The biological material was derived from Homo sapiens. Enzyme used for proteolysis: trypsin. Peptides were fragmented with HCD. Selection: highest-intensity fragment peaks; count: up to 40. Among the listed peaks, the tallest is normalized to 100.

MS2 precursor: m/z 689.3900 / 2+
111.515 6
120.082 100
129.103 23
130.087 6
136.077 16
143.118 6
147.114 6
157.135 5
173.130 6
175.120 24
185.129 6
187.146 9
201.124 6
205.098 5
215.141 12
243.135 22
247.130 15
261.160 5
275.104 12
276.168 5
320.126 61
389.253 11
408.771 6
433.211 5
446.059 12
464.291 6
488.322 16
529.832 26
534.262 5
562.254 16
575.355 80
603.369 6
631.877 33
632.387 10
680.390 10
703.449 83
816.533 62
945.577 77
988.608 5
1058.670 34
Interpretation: DGFLELKSVLTR 0.90
Chemical formula: C62H104N16O19
Theoretical neutral mass: 1376.7664 Da
Mass error: -0.7 ppm
Backbone bonds with an ion: 11 of 11
Source protein: T-cell surface protein tactile (CD96, P40200)
Residues: 328-339
Measured neutral mass: 1376.765 Da
Residues whose order the peaks leave open: none
Ions assigned: F immonium (120.082); y_1 (175.120); internal-LT-CO (187.146); internal-GF (205.098); internal-LT (215.141); internal-LE (243.135); internal-FL (261.160); y_2 (276.168); b_3 (320.126); y_3 (389.253); y_7^2 (408.771); b_4 (433.211); y_8-H2O^2 (464.291); y_4 (488.322); y_9^2 (529.832); a_5 (534.262); b_5 (562.254); y_5 (575.355); y_10^2 (603.369); y_11^2 (631.877); precursor-H2O^2 (680.390); y_6 (703.449); y_7 (816.533); y_8 (945.577); y_9 (1058.670)